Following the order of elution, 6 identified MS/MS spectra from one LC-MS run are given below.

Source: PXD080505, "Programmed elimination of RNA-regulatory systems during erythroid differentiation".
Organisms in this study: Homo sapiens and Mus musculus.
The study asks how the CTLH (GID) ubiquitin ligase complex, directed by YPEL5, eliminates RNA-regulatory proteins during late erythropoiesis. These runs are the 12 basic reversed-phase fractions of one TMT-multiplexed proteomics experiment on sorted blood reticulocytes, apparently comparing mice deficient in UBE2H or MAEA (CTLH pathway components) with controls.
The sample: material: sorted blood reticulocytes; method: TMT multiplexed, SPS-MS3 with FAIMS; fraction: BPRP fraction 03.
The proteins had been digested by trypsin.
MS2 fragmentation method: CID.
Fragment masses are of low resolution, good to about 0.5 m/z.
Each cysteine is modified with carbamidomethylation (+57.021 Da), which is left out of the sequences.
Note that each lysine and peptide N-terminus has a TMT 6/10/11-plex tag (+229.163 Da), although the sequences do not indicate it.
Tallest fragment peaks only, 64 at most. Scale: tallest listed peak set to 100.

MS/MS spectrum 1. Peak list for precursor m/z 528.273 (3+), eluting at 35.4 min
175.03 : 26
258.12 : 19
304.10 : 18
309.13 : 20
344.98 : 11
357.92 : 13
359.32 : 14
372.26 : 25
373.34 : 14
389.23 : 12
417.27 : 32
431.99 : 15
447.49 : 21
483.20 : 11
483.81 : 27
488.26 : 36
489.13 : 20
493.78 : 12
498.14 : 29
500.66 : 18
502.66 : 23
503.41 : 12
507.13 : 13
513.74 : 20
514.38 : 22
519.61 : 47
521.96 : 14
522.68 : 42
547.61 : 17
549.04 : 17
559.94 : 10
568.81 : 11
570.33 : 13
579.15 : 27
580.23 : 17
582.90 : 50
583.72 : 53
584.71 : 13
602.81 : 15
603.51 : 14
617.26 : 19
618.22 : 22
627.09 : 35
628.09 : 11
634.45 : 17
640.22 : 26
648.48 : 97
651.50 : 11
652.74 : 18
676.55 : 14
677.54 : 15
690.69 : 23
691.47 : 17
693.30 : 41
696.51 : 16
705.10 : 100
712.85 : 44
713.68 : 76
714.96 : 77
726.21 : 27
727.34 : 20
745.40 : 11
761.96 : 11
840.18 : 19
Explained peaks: 175.03 = y1 +R, 579.15 = y4 +CML, 693.30 = y5 +N, 840.18 = y6 +F, 258.12 = b2^2 +ER, 372.26 = b4^2 +EV, 502.66 = b6^2 +FN, 582.90 = b7^2 +C, 648.48 = b8^2 +M, 705.10 = b9^2 +L
Suggested sequence: EREVFNCMLR 0.99

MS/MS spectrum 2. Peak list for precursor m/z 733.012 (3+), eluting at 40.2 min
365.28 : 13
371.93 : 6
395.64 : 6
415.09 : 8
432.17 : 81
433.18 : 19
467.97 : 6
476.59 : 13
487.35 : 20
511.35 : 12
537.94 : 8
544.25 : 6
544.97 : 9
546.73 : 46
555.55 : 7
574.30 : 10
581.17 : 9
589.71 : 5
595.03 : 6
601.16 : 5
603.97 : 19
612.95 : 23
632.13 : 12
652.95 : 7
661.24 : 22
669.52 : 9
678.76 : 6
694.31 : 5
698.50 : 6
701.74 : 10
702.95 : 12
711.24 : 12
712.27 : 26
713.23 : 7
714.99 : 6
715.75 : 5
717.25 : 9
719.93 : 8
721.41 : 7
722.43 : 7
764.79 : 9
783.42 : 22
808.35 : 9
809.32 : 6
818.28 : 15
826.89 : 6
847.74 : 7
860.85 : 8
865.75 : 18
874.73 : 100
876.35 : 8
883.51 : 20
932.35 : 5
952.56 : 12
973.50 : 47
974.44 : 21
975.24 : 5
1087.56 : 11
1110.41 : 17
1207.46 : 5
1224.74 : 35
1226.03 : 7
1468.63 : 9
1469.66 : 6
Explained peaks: 432.17 = y3 +PCR, 632.13 = y5 +SL, 365.28 = y6^2 +P, 876.35 = y7 +F, 973.50 = y8 +P, 487.35 = y8^2, 1087.56 = y9 +N, 544.25 = y9^2, 574.30 = b3 +SQE, 808.35 = b5 +SM[+15.9949], 952.56 = b7 +GS, 1110.41 = b9 +SA, 1224.74 = b10 +N, 612.95 = b10^2, 1468.63 = b12 +PF, 783.42 = b13^2 +P, 826.89 = b14^2 +S, 883.51 = b15^2 +L, 415.09 = y3-NH3, 711.24 = y6-H2O, 712.27 = y6-NH3, 546.73 = b9-H2O^2, 1207.46 = b10-NH3, 603.97 = b10-H2O^2, 874.73 = b15-H2O^2, 661.24 = b4 or b11^2, 433.18 = y3+i, 713.23 = y6-NH3+i, 974.44 = y8+i, 1469.66 = b12+i
Suggested sequence: SQESM[+15.9949]GSSANPFPSLPCR 0.99

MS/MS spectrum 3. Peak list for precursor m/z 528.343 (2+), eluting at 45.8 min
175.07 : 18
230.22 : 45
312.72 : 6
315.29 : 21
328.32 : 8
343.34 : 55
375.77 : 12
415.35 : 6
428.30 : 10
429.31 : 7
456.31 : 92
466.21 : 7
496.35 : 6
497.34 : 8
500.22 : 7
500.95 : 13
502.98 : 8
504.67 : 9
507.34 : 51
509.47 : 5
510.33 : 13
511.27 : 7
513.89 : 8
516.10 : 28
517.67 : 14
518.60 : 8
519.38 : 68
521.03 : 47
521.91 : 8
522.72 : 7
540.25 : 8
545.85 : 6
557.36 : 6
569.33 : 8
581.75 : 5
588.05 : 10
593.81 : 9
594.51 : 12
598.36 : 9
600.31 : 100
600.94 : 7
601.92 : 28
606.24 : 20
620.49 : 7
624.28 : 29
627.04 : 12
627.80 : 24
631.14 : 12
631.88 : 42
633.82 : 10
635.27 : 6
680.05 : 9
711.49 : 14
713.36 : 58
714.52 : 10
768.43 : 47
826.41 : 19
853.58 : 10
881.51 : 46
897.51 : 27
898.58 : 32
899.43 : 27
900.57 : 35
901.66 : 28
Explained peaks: 175.07 = y1 +R, 600.31 = y6, 713.36 = y7 +L, 343.34 = b1 +L, 456.31 = b2 +L, 624.28 = b4 +PA, 711.49 = b5 +S, 768.43 = b6 +G, 881.51 = b7 +L, 315.29 = a1, 428.30 = a2, 519.38 = prec-H2O^2, 714.52 = y7+i
Suggested sequence: LLPASGLR 0.99

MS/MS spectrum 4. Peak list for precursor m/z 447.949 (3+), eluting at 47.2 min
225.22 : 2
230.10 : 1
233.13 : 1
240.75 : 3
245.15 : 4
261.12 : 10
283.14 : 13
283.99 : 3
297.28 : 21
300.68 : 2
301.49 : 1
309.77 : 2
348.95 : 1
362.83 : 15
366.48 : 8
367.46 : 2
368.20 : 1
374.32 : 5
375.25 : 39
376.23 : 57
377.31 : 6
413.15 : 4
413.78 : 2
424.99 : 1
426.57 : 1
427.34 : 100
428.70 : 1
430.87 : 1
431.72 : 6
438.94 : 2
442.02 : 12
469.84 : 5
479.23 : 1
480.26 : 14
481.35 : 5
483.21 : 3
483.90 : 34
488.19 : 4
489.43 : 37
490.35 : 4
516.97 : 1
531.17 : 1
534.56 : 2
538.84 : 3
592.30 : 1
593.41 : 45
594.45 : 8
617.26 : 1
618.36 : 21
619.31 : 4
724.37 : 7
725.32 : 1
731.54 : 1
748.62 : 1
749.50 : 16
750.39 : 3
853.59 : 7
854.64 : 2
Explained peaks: 376.23 = y1 +K, 489.43 = y2 +L, 245.15 = y2^2, 618.36 = y3 +E, 309.77 = y3^2, 749.50 = y4 +M, 375.25 = y4^2, 431.72 = y5^2 +I, 480.26 = b2 +HI, 240.75 = b2^2, 593.41 = b3 +I, 297.28 = b3^2, 724.37 = b4 +M, 362.83 = b4^2, 853.59 = b5 +E, 427.34 = b5^2, 483.90 = b6^2 +L, 442.02 = prec-H2O^3, 377.31 = y1+i, 481.35 = b2+i, 490.35 = y2+i, 594.45 = b3+i, 619.31 = y3+i, 725.32 = b4+i, 750.39 = y4+i, 854.64 = b5+i
Suggested sequence: HIIMELK 0.99

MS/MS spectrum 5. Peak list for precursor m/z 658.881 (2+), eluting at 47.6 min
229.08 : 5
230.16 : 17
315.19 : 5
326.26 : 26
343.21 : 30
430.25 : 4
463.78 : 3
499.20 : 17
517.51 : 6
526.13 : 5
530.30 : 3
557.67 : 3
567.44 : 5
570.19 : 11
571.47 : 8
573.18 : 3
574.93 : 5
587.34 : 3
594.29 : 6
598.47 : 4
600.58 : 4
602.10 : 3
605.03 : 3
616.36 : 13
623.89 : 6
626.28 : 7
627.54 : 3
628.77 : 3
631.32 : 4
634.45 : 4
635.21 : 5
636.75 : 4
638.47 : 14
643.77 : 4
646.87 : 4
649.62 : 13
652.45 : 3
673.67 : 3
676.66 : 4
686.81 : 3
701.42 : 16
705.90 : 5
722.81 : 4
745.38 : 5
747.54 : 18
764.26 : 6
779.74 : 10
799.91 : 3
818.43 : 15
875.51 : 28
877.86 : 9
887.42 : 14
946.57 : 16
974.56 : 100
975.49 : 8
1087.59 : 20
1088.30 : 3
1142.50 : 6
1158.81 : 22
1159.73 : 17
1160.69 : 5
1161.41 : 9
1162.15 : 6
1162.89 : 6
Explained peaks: 570.19 = y6, 701.42 = y7 +M, 887.42 = y9 +SV, 430.25 = b2 +LS, 616.36 = b4 +SV, 747.54 = b5 +M, 818.43 = b6 +A, 875.51 = b7 +G, 1142.50 = b10 +VPA, 229.08 = y2-NH3, 326.26 = y3-NH3, 598.47 = b4-H2O, 315.19 = a1, 946.57 = a8, 343.21 = y3 or b1, 499.20 = y5 or b3-H2O, 974.56 = y10 or b8, 649.62 = prec-H2O^2
Suggested sequence: LSSVMAGVPAR 0.99

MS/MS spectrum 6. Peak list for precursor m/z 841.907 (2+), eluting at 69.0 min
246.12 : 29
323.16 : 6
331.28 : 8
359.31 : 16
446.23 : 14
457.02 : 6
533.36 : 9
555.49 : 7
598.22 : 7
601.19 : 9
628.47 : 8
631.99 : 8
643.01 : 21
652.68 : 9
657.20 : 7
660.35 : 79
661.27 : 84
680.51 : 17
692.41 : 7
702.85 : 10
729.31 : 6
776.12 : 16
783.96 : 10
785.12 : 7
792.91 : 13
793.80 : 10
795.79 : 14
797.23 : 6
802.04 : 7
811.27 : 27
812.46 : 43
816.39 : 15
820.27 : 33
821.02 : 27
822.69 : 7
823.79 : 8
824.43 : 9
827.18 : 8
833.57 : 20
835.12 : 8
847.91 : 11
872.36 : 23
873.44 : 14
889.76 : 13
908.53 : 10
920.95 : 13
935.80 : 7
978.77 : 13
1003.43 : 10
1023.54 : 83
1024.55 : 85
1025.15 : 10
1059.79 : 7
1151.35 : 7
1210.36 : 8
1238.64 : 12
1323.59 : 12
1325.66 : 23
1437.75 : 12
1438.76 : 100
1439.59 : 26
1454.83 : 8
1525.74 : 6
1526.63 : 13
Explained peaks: 246.12 = y2 +AR, 660.35 = y5 +WLD, 872.36 = y7 +PD, 1003.43 = y8 +M, 359.31 = b1 +E, 446.23 = b2 +S, 533.36 = b3 +S, 680.51 = b4 +F, 811.27 = b5 +M, 908.53 = b6 +P, 1023.54 = b7 +D, 1437.75 = b10 +WLD, 331.28 = a1, 873.44 = y7+i
Suggested sequence: ESSFMPDWLDAR 0.99